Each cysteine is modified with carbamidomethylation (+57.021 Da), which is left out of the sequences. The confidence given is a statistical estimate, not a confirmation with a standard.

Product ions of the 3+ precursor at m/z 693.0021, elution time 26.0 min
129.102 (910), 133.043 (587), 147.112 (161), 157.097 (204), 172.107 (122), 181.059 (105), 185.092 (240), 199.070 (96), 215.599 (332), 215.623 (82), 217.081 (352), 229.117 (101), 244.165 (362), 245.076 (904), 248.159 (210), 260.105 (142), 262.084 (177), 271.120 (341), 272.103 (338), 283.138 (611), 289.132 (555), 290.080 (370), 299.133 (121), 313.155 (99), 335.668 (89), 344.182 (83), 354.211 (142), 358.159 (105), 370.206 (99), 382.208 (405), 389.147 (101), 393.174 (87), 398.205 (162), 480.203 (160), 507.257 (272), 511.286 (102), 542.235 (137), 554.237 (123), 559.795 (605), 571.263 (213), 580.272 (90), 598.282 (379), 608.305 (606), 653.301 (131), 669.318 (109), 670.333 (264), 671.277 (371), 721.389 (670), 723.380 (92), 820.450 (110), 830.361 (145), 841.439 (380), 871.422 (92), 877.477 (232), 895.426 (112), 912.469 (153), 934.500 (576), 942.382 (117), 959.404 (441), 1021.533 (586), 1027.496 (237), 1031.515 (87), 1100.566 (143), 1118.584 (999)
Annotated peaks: y11 = 1118.584; y1-H2O = 129.102; y6 = 721.389; int(PGQ) = 283.138; y5 = 608.305; y11++ = 559.795; a1 = 133.043; y10 = 1021.533; y9 = 934.500; b2 = 289.132; b8 = 959.404; int(PGQV) = 382.208; int(PGQVCE) = 671.277; int(CE) = 290.080; b2-H2O = 271.120; b2-NH3 = 272.103; y4 = 507.257; b6 = 670.333; int(PS) = 185.092; y8 = 877.477; b5 = 571.263; y2 = 248.159; int(GV) = 157.097; int(TC) = 262.084; int(PSGGV) = 398.205; y1 = 147.112; b8++ = 480.203; b7 = 830.361; y11-H2O = 1100.566; int(VC) = 260.105; int(PGQVC) = 542.235; b6-NH3 = 653.301; b5-NH3 = 554.237; int(PSGG) = 299.133; b8-NH3 = 942.382; y7 = 820.450; int(PSGGVL) = 511.286; int(VCE) = 389.147; b6++ = 335.668
Interpretation: CKPGQVCEPSGGVLTCVTK
Chance of being right: 0.99
Elemental formula: C85H145N25O29S3; Theoretical neutral mass: 2075.9802 Da; Bond coverage: 14 of 18; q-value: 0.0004; Measured neutral mass: 2075.984 Da; Residues the ladder does not order: C1-K2, P3-Q5, C16-V17

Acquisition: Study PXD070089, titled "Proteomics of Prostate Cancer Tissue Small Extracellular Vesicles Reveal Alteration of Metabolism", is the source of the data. Organism: Mus musculus. Sample details: material: prostate tissue small extracellular vesicles; extract: ultracentrifugation with iodixanol density cushion. Proteins were subjected to digestion with trypsin. MS/MS on Q Exactive HF, fragmentation by HCD.